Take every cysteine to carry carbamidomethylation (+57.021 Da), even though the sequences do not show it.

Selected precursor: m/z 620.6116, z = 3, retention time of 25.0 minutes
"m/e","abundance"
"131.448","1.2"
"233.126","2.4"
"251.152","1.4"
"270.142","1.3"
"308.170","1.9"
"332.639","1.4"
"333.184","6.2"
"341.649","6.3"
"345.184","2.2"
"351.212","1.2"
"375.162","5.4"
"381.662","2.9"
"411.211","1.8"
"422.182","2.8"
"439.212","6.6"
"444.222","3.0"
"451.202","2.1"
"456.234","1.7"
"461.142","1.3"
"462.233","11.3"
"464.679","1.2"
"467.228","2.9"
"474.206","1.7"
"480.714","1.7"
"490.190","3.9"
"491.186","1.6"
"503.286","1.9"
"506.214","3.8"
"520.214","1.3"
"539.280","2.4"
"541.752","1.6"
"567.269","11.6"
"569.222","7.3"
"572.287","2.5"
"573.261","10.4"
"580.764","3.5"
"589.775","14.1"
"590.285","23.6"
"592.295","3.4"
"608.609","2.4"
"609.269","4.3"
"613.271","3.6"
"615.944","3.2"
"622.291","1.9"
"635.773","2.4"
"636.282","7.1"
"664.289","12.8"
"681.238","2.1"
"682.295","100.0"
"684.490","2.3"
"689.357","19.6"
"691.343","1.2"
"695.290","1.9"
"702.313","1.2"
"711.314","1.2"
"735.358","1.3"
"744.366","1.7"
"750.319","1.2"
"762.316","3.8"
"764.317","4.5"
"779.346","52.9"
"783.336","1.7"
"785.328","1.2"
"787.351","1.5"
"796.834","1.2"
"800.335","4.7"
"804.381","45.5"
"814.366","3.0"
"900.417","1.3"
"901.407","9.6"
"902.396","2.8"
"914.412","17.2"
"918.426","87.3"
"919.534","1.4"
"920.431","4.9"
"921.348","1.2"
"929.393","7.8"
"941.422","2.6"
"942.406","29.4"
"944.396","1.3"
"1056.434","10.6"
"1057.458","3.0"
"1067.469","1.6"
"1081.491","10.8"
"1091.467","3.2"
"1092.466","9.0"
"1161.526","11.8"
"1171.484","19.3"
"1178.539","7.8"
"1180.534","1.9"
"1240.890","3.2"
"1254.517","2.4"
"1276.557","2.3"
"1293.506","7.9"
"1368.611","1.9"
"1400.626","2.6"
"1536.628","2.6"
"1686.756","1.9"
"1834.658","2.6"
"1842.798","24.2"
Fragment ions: 251.152 -> b2, 308.170 -> b3, 332.639 -> b6-H2O++, 333.184 -> y2, 341.649 -> b6++, 345.184 -> y5++, 375.162 -> internal-PYN, 381.662 -> b7-NH3++, 439.212 -> b4, 444.222 -> y3-H2O, 451.202 -> y7-NH3++, 462.233 -> y3, 490.190 -> internal-DPYN, 520.214 -> b9-NH3++, 567.269 -> b5, 572.287 -> y4-H2O, 573.261 -> y4-NH3, 580.764 -> y9-H2O++, 589.775 -> y9++, 590.285 -> y4, 635.773 -> b11++, 664.289 -> b6-H2O, 682.295 -> b6, 689.357 -> y5, 702.313 -> y11-H2O++, 711.314 -> y11++, 762.316 -> b7-NH3, 764.317 -> b13++, 779.346 -> b7, 787.351 -> y6-NH3, 796.834 -> y13-NH3++, 804.381 -> y6, 900.417 -> y7-H2O, 901.407 -> y7-NH3, 914.412 -> a8, 918.426 -> y7, 942.406 -> b8, 1056.434 -> b9, 1081.491 -> y8, 1161.526 -> y9-NH3, 1171.484 -> b10, 1178.539 -> y9, 1276.557 -> y10-NH3
Top candidate: IHGMQDPYNDVQEWK - 0.99
Modifications: none
Mass error: -9.6 ppm
Protein match: Pyruvate decarboxylase (PDIGIT_LOCUS11556, A0A9W4UQC2)
Position in protein: 488-502
Stretches of unproven order: I1-H2, W14-K15

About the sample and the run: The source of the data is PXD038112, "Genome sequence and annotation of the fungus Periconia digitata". Source organism: Periconia digitata. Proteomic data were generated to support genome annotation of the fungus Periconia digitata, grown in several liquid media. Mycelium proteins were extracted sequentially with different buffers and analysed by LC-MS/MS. Conditions of this sample: strain: Y3 (CNCM I-4278); material: mycelium. Enzyme: trypsin. Tandem mass spectra were obtained on timsTOF Pro.